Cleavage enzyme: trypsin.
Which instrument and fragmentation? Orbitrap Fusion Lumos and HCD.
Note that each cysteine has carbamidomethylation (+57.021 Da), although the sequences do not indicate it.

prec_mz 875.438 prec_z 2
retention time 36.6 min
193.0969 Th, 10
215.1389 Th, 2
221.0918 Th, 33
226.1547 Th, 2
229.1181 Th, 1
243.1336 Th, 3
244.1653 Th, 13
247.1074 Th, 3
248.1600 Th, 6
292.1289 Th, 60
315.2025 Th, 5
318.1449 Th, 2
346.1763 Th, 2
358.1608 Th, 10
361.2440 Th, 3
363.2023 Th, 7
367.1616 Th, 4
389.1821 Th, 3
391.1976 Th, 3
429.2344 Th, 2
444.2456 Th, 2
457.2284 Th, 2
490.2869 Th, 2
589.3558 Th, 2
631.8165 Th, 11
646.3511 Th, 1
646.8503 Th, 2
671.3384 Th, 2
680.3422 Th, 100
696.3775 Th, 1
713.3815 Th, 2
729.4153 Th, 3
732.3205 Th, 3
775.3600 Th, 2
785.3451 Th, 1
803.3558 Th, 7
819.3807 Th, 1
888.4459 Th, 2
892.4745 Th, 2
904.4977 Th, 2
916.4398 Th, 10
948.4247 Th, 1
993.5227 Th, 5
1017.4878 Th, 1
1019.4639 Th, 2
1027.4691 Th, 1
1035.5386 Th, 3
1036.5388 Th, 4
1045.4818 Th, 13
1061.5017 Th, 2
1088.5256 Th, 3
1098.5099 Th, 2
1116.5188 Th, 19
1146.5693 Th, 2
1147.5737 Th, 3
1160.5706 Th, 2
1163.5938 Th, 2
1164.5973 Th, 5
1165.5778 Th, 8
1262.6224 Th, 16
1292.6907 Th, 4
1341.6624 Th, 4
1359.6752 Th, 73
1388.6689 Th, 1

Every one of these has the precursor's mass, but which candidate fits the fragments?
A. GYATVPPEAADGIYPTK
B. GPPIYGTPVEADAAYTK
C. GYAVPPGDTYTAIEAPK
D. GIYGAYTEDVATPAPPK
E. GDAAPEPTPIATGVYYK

Option C, GYAVPPGDTYTAIEAPK.

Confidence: 99%
Matched peaks:
680.3422 → y13(2+)
1359.6752 → y13
292.1289 → b3
221.0918 → b2
1262.6224 → y12
244.1653 → y2
631.8165 → y12(2+)
193.0969 → a2
1165.5778 → y11
363.2023 → a4
993.5227 → y9
315.2025 → y3
367.1616 → int(PPGD)
1341.6624 → y13-H2O
391.1976 → b4
243.1336 → int(IE)
729.4153 → y7
892.4745 → y8
671.3384 → y13-H2O(2+)
215.1389 → int(IE-CO)
226.1547 → y2-H2O
444.2456 → y4